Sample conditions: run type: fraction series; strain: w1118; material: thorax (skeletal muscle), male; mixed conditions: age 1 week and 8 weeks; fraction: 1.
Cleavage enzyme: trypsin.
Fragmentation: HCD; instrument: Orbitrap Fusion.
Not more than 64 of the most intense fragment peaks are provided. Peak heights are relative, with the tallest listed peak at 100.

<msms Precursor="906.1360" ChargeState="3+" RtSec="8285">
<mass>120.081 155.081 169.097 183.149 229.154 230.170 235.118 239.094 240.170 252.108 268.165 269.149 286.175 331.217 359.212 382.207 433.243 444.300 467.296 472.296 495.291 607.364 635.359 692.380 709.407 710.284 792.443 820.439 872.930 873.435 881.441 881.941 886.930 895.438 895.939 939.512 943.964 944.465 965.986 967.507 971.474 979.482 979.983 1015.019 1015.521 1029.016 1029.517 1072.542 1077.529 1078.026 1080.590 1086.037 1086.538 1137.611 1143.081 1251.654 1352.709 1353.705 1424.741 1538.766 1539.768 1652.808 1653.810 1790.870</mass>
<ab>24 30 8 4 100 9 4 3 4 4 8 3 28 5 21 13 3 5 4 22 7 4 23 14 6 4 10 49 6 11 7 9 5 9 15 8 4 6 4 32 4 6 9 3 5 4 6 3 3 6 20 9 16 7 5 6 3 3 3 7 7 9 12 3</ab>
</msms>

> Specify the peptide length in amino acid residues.
23 residues long.

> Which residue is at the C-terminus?
Leucine or isoleucine (L/I).

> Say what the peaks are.
229.154: y2
286.175: y3
433.243: y4
359.212: b1
472.296: b2
635.359: b3
692.380: b4
820.439: b5
967.507: b6
1080.590: b7
1137.611: b8
1251.654: b9
1352.709: b10
1538.766: b12
1652.808: b13
895.438: b14(2+)
943.964: b15(2+)
979.482: b16(2+)
1029.016: b17(2+)
1086.037: b18(2+)
268.165: y3-H2O
886.930: b14-NH3(2+)
1077.529: b18-NH3(2+)
331.217: a1
444.300: a2
607.364: a3
792.443: a5
939.512: a6
155.081: GP internal
169.097: PA internal
235.118: HP internal
252.108: NH internal
382.207: PAVN internal
495.291: PAVNL internal
120.081: imm(F)
230.170: cleaved tag
895.939: b14(2+) isotope
944.465: b15(2+) isotope
979.983: b16(2+) isotope
1029.517: b17(2+) isotope
1078.026: b18-NH3(2+) isotope
1086.538: b18(2+) isotope
1353.705: b10 isotope
1539.768: b12 isotope
1653.810: b13 isotope

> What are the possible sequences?
[+229.1629]-ELYGQFLGNTADNHPAVNLFGPL
Posterior probability: 99%

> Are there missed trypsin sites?
Missed cleavages: none.